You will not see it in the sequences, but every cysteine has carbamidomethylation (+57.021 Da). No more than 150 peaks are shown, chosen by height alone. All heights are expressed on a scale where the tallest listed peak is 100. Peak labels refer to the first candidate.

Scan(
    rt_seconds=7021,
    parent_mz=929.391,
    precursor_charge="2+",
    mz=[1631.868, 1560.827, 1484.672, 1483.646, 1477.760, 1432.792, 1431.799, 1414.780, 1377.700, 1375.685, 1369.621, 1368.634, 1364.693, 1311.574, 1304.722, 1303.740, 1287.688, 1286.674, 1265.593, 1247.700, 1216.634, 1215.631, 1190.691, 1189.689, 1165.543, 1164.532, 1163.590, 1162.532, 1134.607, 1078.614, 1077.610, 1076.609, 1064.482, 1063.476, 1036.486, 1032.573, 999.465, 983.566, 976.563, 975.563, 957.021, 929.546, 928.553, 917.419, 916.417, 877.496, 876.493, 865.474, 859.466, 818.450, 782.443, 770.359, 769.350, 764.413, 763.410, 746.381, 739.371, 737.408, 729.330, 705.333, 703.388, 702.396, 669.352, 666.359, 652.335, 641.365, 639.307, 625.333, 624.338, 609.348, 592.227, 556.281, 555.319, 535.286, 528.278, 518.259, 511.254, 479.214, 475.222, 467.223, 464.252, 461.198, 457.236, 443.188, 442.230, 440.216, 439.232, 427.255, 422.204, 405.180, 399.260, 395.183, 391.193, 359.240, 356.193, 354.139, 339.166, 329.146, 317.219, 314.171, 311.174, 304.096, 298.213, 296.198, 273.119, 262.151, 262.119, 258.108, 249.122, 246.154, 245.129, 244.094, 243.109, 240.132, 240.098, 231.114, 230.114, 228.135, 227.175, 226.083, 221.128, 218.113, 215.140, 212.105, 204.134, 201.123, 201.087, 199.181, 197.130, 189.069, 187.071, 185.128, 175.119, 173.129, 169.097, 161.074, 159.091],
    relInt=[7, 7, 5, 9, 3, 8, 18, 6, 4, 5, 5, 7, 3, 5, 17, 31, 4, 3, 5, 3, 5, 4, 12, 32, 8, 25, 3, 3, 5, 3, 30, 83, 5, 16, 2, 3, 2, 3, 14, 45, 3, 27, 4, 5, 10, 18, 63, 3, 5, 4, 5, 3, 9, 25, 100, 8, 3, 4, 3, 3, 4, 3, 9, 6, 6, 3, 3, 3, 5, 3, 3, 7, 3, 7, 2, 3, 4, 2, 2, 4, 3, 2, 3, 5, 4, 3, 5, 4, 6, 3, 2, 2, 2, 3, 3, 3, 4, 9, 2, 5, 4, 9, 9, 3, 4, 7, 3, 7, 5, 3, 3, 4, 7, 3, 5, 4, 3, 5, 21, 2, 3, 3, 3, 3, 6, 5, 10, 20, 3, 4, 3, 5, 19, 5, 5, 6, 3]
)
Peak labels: 175.12 -> y(1), 262.15 -> y(2), 391.19 -> y(3), 769.35 -> y(6), 916.42 -> y(7), 1063.48 -> y(8), 1164.53 -> y(9), 1368.63 -> y(11), 1483.65 -> y(12), 189.07 -> b(2), 304.10 -> b(3), 161.07 -> a(2), 770.36 -> y(6) M+1, 917.42 -> y(7) M+1, 1064.48 -> y(8) M+1, 1165.54 -> y(9) M+1
Proposed peptide: GMDADGFTFFTNYESR (prob. 0.90)
Molecular formula: C82H112N20O28S
Bond coverage: 11 of 15
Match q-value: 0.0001
From protein: Pyridoxine/pyridoxamine 5'-phosphate oxidase (pdxH, Q1LK07)
Measured neutral mass: 1856.767 Da
Order not fixed by the main ion series: G1-M2, G6-F7, T11-Y13
Probable second peptide in the scan: LLAEQNLTVLPGSYLAR [z=2] - 227.18 -> b(2), 246.15 -> y(2), 298.21 -> b(3), 359.24 -> y(3), 427.26 -> b(4), 666.36 -> y(6), 669.35 -> b(6), 763.41 -> y(7), 782.44 -> b(7), 876.49 -> y(8), 975.56 -> y(9), 1076.61 -> y(10), 1189.69 -> y(11), 1303.74 -> y(12), 1431.80 -> y(13), 1631.87 -> y(15)

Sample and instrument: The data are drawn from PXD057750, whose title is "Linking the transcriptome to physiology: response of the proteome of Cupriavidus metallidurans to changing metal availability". The sample analysed here came from Cupriavidus metallidurans CH34. Conditions of this sample: medium: Tris-buffered mineral salt medium with sodium gluconate. Peptides were generated by digestion with trypsin. Instrument = Orbitrap Exploris 480; fragmentation = HCD.